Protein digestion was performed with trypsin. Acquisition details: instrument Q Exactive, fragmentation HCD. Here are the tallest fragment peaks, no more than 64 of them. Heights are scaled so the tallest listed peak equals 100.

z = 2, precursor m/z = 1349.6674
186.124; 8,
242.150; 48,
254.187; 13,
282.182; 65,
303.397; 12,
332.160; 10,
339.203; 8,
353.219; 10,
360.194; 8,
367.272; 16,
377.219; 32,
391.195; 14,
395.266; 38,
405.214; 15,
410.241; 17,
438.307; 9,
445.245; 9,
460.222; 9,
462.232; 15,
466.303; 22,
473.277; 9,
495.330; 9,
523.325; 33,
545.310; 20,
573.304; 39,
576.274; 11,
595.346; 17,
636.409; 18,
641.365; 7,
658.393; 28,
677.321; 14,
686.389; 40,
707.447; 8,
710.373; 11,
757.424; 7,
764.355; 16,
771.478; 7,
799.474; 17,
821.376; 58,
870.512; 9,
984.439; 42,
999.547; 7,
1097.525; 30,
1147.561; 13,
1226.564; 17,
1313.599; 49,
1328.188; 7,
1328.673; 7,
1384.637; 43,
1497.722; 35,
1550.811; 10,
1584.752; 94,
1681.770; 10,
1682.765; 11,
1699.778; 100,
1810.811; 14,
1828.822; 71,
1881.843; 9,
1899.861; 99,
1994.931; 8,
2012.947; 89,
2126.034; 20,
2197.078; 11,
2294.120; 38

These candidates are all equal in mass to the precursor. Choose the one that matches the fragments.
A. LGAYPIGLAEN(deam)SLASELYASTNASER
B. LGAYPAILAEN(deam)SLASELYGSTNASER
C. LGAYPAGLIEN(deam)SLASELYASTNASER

Option B. Matching the b and y ions to the spectrum gives 10 for A, 28 for B and 12 for C.

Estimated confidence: 99%
Fragment assignments: 242.15 -> b3; 282.18 -> int PAI; 332.16 -> int AYP; 377.22 -> a4; 391.20 -> y3; 395.27 -> int PAIL; 405.21 -> b4; 445.25 -> int YPAI; 462.23 -> y4; 466.30 -> int PAILA; 545.31 -> a6; 573.30 -> b6; 576.27 -> y5; 595.35 -> int PAILAE; 658.39 -> a7; 677.32 -> y6; 686.39 -> b7; 764.36 -> y7; 771.48 -> a8; 799.47 -> b8; 821.38 -> y8; 870.51 -> b9; 984.44 -> y9; 999.55 -> b10; 1097.53 -> y10; 1147.56 -> y22^2; 1226.56 -> y11; 1313.60 -> y12; 1384.64 -> y13; 1497.72 -> y14; 1584.75 -> y15; 1681.77 -> y16-H2O; 1682.77 -> y16-NH3; 1699.78 -> y16; 1810.81 -> y17-H2O; 1828.82 -> y17; 1881.84 -> y18-H2O; 1899.86 -> y18; 1994.93 -> y19-H2O; 2012.95 -> y19; 2126.03 -> y20; 2197.08 -> y21; 2294.12 -> y22